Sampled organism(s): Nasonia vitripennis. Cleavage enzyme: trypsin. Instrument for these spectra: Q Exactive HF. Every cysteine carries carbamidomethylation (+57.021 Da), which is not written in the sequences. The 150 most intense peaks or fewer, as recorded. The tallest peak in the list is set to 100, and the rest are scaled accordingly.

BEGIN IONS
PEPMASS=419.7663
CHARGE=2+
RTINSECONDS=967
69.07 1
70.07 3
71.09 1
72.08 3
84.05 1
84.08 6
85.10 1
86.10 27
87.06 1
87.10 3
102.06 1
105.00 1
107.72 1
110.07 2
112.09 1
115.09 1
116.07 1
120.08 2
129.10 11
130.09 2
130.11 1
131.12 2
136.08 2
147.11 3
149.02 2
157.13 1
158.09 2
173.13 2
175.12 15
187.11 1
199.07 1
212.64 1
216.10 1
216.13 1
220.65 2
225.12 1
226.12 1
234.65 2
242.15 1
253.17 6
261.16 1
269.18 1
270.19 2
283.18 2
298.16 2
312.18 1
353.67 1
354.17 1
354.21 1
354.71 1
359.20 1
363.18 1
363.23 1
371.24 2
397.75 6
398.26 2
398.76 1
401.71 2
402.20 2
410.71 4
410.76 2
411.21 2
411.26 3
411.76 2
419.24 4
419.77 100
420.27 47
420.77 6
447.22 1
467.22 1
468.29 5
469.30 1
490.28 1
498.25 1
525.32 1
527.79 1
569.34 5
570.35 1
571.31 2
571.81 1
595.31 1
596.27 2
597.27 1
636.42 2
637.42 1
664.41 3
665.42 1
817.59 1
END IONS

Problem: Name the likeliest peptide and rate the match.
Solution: IRTPPVR 98%

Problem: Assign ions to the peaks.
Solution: 70.07 immonium P, 72.08 immonium V, 86.10 immonium L/I, 87.10 immonium L/I iso1, 112.09 immonium R-17, 158.09 y1-17, 175.12 y1, 234.65 b4^2, 253.17 b2-17, 270.19 b2, 283.18 b5^2, 354.21 b3-17, 354.71 y6-17^2, 363.23 y6^2, 371.24 b3, 410.76 precursor-18^2, 419.77 precursor^2, 420.27 precursor^2 iso1, 420.77 precursor^2 iso2, 468.29 b4, 469.30 b4 iso1, 569.34 y5, 570.35 y5 iso1, 636.42 a6, 637.42 a6 iso1, 664.41 b6

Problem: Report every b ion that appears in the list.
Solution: b2, b3, b4, b5 and b6.

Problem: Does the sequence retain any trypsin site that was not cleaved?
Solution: Uncut after R2; total 1.

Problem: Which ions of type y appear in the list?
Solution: y1, y5 and y6.

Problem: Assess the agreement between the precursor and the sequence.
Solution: The calculated m/z is 419.7665, so the error is -0.5 ppm.